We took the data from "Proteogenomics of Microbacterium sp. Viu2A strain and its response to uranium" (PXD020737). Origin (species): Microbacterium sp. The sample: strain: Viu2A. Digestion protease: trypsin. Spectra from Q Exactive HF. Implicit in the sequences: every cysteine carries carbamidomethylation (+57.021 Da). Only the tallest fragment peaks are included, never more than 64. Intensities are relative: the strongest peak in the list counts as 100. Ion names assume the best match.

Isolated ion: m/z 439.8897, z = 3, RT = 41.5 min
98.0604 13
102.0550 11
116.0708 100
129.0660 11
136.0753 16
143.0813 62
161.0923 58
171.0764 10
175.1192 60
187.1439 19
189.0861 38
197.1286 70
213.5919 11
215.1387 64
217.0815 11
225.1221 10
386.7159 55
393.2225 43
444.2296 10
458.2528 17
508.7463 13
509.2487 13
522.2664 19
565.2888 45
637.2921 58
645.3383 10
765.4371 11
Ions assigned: 175.1192 y1, 458.2528 y3, 386.7159 y6++, 444.2296 y7++, 508.7463 y8++, 565.2888 y9++, 189.0861 b2, 171.0764 b2-H2O, 161.0923 a2, 102.0550 imm(E), 509.2487 y8++ M+1
First choice: STLEDGRTPWR [99%]
Modifications: none
Chemical formula: C56H88N18O19
Calculated mass: 1316.6473 Da
Explained intensity: 39%
Bonds covered: 6 of 10
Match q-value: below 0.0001
Protein: Valine--tRNA ligase (valS, A0AAD3X5E4)
Position in protein: 577-587
Observed mass: 1316.647 Da